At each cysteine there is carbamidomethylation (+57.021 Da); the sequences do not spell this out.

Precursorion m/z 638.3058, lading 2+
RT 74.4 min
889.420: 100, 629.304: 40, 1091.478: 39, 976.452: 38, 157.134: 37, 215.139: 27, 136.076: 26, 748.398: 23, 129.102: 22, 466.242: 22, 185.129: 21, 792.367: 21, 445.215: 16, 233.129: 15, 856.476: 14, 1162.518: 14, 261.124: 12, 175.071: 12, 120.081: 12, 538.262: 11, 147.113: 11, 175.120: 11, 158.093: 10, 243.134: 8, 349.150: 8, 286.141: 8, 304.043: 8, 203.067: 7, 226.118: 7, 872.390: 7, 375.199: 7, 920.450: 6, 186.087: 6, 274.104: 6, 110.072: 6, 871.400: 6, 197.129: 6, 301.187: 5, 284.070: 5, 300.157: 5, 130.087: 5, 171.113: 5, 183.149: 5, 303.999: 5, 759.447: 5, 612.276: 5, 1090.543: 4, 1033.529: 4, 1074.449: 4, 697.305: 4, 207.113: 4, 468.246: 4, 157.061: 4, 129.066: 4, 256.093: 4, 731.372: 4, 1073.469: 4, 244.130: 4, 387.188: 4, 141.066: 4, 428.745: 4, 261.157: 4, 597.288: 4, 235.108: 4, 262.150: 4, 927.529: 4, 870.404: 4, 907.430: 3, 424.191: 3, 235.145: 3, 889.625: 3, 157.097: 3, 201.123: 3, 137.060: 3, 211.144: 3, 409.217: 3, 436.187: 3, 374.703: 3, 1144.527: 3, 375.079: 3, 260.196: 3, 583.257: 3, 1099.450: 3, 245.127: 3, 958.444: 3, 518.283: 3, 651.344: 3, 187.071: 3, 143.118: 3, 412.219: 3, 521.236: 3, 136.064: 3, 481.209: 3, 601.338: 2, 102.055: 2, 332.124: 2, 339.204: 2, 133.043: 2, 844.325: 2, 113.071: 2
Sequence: LAN[+0.9840]SPYYGFSR (99%)
Mods: deamidation on N3
Molecular formula: C59H82N14O18
Matched intensity: 60%
Cleavages seen: 10 of 10
Observed mass: 1274.597 Da
Explained peaks:
m/z 175.12: y1
m/z 262.15: y2
m/z 409.22: y3
m/z 466.24: y4
m/z 629.30: y5
m/z 792.37: y6
m/z 889.42: y7
m/z 445.22: y7++
m/z 976.45: y8
m/z 1091.48: y9
m/z 1162.52: y10
m/z 185.13: b2
m/z 300.16: b3
m/z 387.19: b4
m/z 158.09: y1-NH3
m/z 245.13: y2-NH3
m/z 612.28: y5-NH3
m/z 872.39: y7-NH3
m/z 958.44: y8-H2O
m/z 1073.47: y9-H2O
m/z 1074.45: y9-NH3
m/z 157.13: a2
m/z 175.07: internal N[+0.9840]S-CO
m/z 187.07: internal AN[+0.9840]
m/z 203.07: internal N[+0.9840]S
m/z 207.11: internal FS-CO
m/z 233.13: internal PY-CO
m/z 235.11: internal FS
m/z 256.09: internal AN[+0.9840]S-H2O
m/z 261.12: internal PY
m/z 274.10: internal AN[+0.9840]S
m/z 481.21: internal PYYG
m/z 120.08: F immonium
m/z 136.08: Y immonium

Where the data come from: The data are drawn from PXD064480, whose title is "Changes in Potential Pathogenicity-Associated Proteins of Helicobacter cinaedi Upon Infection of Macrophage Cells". Origin (species): Helicobacter cinaedi CCUG 18818 = ATCC BAA-847. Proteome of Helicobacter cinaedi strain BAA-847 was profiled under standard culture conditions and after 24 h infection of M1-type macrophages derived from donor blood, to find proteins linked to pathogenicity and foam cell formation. Sample conditions: strain: ATCC BAA-847. The proteins had been digested by trypsin. Measured on Q Exactive HF.